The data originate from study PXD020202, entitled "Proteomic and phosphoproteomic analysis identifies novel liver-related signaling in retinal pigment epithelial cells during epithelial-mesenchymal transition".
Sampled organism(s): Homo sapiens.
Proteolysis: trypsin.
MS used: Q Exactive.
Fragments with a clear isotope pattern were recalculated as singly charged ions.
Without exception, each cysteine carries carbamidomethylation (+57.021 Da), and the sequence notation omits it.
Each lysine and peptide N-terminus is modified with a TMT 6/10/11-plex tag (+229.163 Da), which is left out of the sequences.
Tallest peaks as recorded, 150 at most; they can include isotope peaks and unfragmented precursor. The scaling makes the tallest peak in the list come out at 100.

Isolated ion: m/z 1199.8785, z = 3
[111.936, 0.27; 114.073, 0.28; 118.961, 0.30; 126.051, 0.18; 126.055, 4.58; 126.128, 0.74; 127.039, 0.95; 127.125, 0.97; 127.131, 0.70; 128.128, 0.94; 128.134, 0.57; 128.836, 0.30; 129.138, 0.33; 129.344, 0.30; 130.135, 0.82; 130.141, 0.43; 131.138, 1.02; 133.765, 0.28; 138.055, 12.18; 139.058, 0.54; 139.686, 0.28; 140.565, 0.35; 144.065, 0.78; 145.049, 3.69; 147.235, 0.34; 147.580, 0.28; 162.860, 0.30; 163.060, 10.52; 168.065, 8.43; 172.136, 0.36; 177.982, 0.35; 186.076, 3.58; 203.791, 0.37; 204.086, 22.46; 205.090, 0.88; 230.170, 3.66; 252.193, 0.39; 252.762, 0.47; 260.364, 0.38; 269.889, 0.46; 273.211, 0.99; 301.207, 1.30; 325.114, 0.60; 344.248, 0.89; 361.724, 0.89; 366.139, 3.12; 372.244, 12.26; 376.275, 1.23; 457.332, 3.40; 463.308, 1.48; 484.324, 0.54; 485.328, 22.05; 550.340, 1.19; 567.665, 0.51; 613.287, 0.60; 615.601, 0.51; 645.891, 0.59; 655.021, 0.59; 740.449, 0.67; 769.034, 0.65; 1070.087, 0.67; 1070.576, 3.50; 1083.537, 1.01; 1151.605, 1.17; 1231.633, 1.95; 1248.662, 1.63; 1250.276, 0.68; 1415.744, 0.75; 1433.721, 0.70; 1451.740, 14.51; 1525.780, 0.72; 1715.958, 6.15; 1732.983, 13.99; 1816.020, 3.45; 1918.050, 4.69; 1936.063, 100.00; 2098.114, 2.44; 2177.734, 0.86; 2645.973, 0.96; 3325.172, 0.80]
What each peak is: 376.275 -> y1+ | 463.308 -> y2+ | 550.340 -> y3+ | 1151.605 -> y9+ | 1248.662 -> y10+ | 301.207 -> b1+ | 372.244 -> b2+ | 485.328 -> b3+ | 1231.633 -> y10-NH3+ | 457.332 -> a3+ | 138.055 -> HexNAc fragment oxonium | 168.065 -> HexNAc-2H2O oxonium | 186.076 -> HexNAc-H2O oxonium | 204.086 -> HexNAc oxonium | 366.139 -> HexHexNAc oxonium | 1732.983 -> Y0+ | 1936.063 -> Y1+ | 230.170 -> intact tag | 126.128 -> tag reporter | 127.125 -> tag reporter | 127.131 -> tag reporter | 128.128 -> tag reporter | 128.134 -> tag reporter | 129.138 -> tag reporter | 130.135 -> tag reporter | 130.141 -> tag reporter | 131.138 -> tag reporter | 139.058 -> HexNAc fragment oxonium 13C | 205.090 -> HexNAc oxonium 13C
Assignment: AAIPSALDTN(HexNAc2Hex9)SSK (prob. 0.90)
Mods: an N-glycan of composition HexNAc2Hex9 on N10 | Theoretical neutral mass: 3596.6114 Da | Precursor error: +0.6 ppm | Explained intensity: 74% | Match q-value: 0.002 | Protein: Galectin-3-binding protein (LGALS3BP, Q08380) | Organism: Homo sapiens | Residues the ladder does not order: S5-N10